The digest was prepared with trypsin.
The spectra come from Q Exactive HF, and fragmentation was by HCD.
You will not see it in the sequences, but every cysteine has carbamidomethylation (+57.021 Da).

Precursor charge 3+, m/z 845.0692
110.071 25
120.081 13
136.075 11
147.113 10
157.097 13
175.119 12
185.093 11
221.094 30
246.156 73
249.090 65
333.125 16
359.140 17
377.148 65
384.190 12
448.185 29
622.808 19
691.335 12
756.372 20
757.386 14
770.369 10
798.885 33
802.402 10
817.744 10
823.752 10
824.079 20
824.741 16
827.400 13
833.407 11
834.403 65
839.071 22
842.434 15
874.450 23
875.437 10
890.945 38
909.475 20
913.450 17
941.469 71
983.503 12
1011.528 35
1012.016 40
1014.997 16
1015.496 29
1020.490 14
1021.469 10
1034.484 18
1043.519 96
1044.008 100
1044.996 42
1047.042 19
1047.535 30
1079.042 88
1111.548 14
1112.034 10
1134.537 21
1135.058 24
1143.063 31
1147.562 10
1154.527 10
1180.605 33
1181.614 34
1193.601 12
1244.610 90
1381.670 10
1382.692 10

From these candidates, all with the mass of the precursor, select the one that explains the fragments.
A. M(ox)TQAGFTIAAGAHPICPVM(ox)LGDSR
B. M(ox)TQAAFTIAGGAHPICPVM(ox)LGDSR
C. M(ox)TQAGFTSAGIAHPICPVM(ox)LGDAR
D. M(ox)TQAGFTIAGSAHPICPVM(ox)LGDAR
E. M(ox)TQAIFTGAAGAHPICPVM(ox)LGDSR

Answer: D

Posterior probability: 99%
Labelled peaks:
  110.071 imm H
  120.081 imm F
  175.119 y1
  185.093 b2-CH4SO
  221.094 a2
  246.156 y2
  249.090 b2
  359.140 b3-H2O
  377.148 b3
  384.190 b4-CH4SO
  448.185 b4
  622.808 y11(2+)
  691.335 y12(2+)
  770.369 y14(2+)
  798.885 y15(2+)
  802.402 y16-CH4SO(2+)
  834.403 y16(2+)
  839.071 prec-H2O(3+)
  874.450 y8
  890.945 y17(2+)
  909.475 y18-CH4SO(2+)
  941.469 y18(2+)
  1014.997 y19(2+)
  1015.496 y19(2+) M+1
  1034.484 y9
  1043.519 y20(2+)
  1079.042 y21(2+)
  1134.537 b12-H2O
  1143.063 y22(2+)
  1147.562 y10
  1244.610 y11
  1381.670 y12